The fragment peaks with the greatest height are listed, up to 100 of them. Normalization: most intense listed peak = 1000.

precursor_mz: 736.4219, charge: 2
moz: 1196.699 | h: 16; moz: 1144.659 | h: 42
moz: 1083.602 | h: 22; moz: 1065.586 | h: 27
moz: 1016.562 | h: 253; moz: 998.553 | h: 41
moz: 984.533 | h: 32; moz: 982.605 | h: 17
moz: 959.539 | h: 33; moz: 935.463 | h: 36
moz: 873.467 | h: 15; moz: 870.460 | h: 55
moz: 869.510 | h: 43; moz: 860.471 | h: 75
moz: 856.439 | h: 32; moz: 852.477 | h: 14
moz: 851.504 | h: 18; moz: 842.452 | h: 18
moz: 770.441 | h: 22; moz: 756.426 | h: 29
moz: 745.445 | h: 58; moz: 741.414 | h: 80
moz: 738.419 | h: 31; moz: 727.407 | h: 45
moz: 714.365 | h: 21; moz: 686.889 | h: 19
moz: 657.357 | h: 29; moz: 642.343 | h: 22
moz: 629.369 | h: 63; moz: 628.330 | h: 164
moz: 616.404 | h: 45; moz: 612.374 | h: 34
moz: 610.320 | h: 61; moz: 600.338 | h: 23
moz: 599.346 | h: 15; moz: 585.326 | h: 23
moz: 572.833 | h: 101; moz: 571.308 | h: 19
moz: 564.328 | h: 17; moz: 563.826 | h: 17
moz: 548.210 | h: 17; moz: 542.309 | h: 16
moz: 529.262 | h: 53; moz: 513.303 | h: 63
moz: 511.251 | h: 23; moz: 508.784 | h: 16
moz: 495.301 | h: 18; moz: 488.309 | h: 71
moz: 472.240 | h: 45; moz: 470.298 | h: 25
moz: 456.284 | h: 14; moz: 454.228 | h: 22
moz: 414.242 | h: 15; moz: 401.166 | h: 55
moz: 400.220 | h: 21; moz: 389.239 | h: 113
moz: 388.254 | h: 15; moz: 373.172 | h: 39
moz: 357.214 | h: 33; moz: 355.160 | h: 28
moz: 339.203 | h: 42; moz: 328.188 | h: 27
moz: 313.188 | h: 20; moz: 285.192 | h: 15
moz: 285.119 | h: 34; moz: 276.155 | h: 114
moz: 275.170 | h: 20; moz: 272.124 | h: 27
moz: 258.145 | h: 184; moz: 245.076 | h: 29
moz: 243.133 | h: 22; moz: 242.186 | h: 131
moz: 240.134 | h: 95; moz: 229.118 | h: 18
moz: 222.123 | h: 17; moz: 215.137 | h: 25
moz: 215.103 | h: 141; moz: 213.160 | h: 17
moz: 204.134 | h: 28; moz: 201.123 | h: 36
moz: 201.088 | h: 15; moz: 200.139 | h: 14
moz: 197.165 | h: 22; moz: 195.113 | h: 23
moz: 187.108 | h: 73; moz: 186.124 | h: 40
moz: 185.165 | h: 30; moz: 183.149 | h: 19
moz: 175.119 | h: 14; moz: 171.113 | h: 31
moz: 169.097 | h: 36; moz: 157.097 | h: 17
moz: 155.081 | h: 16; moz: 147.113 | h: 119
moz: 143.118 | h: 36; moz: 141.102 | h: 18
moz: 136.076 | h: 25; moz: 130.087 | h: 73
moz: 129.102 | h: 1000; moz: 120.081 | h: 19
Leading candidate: VDLKGVDEKVIEK
Confidence: 99%
Modifications: none
Elemental formula: C65H114N16O22
Mass error: -0.1 ppm
Matched intensity: 71%
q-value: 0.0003
From protein: 60S ribosomal protein L6 (AA0117_g6467, A0A177DLR6)
Protein positions: 114-126
Fragment annotation:
  129.102 y(1)-18
  130.087 y(1)-17
  147.113 y(1)
  157.097 GV internal
  185.165 VI-28 internal
  186.124 KG internal
  187.108 a(2)
  201.123 DL-28 internal
  213.160 VI internal
  215.103 b(2)
  215.137 IE-28 internal
  229.118 DL internal
  242.186 LK internal
  243.133 IE internal
  245.076 DE internal
  258.145 y(2)-18
  272.124 GVD internal
  276.155 y(2)
  285.192 KGV internal
  328.188 b(3)
  355.160 DEK-18 internal
  357.214 DLK internal
  373.172 DEK internal
  389.239 y(3)
  400.220 KGVD internal
  401.166 GVDE internal
  456.284 b(4)
  470.298 y(4)-18
  472.240 VDEK internal
  488.309 y(4)
  508.784 y(9)^2
  513.303 b(5)
  542.309 b(10)^2
  563.826 y(10)-18^2
  564.328 y(10)-18^2 13C
  572.833 y(10)^2
  612.374 b(6)
  616.404 y(5)
  629.369 y(11)^2
  686.889 y(12)^2
  745.445 y(6)
  856.439 b(8)
  860.471 y(7)
  959.539 y(8)
  984.533 b(9)
  998.553 y(9)-18
  1016.562 y(9)
  1065.586 b(10)-18
  1083.602 b(10)
  1144.659 y(10)
  1196.699 b(11)

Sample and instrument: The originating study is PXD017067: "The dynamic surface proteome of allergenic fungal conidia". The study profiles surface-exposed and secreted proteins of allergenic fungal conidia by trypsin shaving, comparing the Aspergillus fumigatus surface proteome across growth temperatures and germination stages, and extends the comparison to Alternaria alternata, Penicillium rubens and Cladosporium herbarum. Live conidia washed in ammonium bicarbonate, shaved with trypsin for 5 min, filtered and dried; secreted proteins purified by C4 SPE and digested. Nano-RSLC C18 reversed-phase, Q Exactive Plus/HF, positive mode, Top10 DDA with HCD. Recorded for this sample: organism: Alternaria alternata; material: resting conidia. The digestion used trypsin.